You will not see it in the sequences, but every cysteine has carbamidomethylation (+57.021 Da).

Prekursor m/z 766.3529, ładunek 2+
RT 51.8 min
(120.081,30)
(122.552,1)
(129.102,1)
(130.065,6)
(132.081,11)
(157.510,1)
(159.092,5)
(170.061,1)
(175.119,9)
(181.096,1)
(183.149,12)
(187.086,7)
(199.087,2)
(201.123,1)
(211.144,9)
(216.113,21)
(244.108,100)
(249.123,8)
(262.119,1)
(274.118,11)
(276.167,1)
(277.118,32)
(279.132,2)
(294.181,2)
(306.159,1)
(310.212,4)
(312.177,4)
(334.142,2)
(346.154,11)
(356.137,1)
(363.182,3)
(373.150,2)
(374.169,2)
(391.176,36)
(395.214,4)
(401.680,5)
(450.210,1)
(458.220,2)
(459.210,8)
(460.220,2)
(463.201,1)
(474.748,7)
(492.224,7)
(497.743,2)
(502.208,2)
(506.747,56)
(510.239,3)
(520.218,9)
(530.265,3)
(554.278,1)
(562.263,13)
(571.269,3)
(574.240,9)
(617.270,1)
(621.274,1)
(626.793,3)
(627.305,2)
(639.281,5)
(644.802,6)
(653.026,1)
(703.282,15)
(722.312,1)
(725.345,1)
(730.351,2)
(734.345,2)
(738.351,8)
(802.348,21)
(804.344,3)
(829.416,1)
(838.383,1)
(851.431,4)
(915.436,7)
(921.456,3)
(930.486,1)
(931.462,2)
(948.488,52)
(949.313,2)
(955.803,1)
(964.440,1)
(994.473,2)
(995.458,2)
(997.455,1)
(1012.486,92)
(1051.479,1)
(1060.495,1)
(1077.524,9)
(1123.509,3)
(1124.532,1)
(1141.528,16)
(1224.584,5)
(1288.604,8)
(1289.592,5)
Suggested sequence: GWFEPIVEDM(ox)HR, 99%
Modifications: oxidation on M10
Chemical formula: C69H98N18O20S
Monoisotopic mass: 1530.6925 Da
Share of listed intensity explained: 85%
Cleavages seen: 10 of 11
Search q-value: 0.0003
Organism: Mus musculus
Peak annotations:
- 244.108: b2
- 1012.486: y8
- 506.747: y8++
- 948.488: y8-CH4SO
- 391.176: b3
- 277.118: int. FE
- 120.081: imm F
- 802.348: y6
- 216.113: a2
- 1141.528: y9
- 703.282: y5
- 562.263: y9-H2O++
- 183.149: int. PI-CO
- 211.144: int. PI
- 574.240: y4
- 1077.524: y9-CH4SO
- 520.218: b4
- 175.119: y1
- 459.210: y3
- 249.123: int. FE-CO
- 738.351: y6-CH4SO
- 1288.604: y10
- 474.748: y8-CH4SO++
- 915.436: y7
- 492.224: a4
- 644.802: y10++
- 401.680: y6++
- 159.092: imm W
- 639.281: y5-CH4SO
- 395.214: y3-CH4SO
- 312.177: y2
- 310.212: int. PIV
- 851.431: y7-CH4SO
- 510.239: y4-CH4SO
- 1123.509: y9-H2O
- 363.182: a3
- 571.269: y9++
- 995.458: y8-NH3
- 994.473: y8-H2O
- 374.169: int. FEP
- 730.351: b6
- 502.208: b4-H2O
- 458.220: y7++
- 497.743: y8-H2O++
- 829.416: b7
- 617.270: b5
- 554.278: int. PIVED

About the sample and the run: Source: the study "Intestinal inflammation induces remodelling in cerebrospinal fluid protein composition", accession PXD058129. Sample species: Mus musculus. The sample: material: cerebrospinal fluid; extract: ENRICH-iST bead enrichment. Peptides were produced with trypsin as the protease. Instrument used: Q Exactive.